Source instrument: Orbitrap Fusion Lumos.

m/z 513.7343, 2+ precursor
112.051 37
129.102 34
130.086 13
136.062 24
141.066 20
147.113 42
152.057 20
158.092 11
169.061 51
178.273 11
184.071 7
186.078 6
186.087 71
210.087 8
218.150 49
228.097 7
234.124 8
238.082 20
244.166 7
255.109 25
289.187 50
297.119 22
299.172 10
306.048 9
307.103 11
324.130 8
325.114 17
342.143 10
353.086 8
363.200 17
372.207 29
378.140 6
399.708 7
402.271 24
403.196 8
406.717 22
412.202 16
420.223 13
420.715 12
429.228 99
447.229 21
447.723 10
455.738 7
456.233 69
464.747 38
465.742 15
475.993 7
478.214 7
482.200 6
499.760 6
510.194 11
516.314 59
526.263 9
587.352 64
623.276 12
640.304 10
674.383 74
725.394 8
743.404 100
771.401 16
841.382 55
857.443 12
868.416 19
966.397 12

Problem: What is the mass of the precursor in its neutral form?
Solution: (m/z − 1.00728) × 2 = 1025.454 Da.

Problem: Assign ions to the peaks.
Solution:
m/z 129.102: y1-H2O+
m/z 130.086: y1-NH3+
m/z 147.113: y1+
m/z 158.092: a2+
m/z 169.061: b2-NH3+
m/z 186.087: b2+
m/z 218.150: y2+
m/z 255.109: b3-H3PO4+
m/z 289.187: y3+
m/z 299.172: internal-ANL
m/z 342.143: b4-H3PO4+
m/z 353.086: b3+
m/z 372.207: y8-H3PO4++
m/z 402.271: y4+
m/z 429.228: y9-H3PO4++
m/z 464.747: parent-H3PO4++
m/z 478.214: y9++
m/z 516.314: y5+
m/z 587.352: y6+
m/z 640.304: b7-H3PO4+
m/z 674.383: y7+
m/z 743.404: y8-H3PO4+
m/z 841.382: y8+
m/z 857.443: y9-H3PO4+

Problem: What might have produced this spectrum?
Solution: ANS(ph)SANLAAK (confidence 98%)

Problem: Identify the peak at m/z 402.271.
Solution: m/z 402.271 is assigned as y4+, that is, the last 4 residues (LAAK), charge 1+.

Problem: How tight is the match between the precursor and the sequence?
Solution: Computed m/z 513.7344, giving -0.2 ppm error.

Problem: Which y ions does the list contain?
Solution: y1, y2, y3, y4, y5, y6, y7, y8 and y9.

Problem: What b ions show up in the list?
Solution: b2 and b3.